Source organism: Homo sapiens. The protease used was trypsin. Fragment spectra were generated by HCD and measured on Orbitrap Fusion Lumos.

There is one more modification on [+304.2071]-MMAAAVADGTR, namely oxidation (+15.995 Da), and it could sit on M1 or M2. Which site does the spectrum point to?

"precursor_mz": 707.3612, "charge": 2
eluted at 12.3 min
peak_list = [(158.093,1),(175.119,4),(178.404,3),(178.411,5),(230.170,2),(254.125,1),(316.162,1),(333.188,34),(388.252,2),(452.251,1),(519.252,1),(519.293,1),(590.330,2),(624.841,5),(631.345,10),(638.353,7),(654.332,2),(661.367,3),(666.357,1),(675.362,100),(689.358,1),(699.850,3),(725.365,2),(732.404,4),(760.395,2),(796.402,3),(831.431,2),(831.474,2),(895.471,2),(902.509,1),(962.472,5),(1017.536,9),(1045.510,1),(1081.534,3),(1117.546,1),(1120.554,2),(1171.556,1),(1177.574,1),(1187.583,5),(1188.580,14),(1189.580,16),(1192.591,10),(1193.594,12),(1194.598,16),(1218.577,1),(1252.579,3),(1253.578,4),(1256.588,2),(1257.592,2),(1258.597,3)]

Site: M1. Peptide: [+304.2071]-M[+15.9949]MAAAVADGTR. Supporting ion data: b1 at 452.251 and y10 at 962.472. Fit: M1, not M2.

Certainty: very strong
Explained peaks: 175.119 y1; 333.188 y3; 519.252 y5; 689.358 y7; 760.395 y8; 831.431 y9; 962.472 y10; 452.251 b1; 654.332 b3; 725.365 b4; 796.402 b5; 895.471 b6; 1081.534 b8; 158.093 y1-NH3; 316.162 y3-NH3; 519.293 b2-CH4SO; 590.330 b3-CH4SO; 661.367 b4-CH4SO; 732.404 b5-CH4SO; 831.474 b6-CH4SO; 902.509 b7-CH4SO; 1017.536 b8-CH4SO; 1120.554 b9-H2O; 675.362 precursor-CH4SO++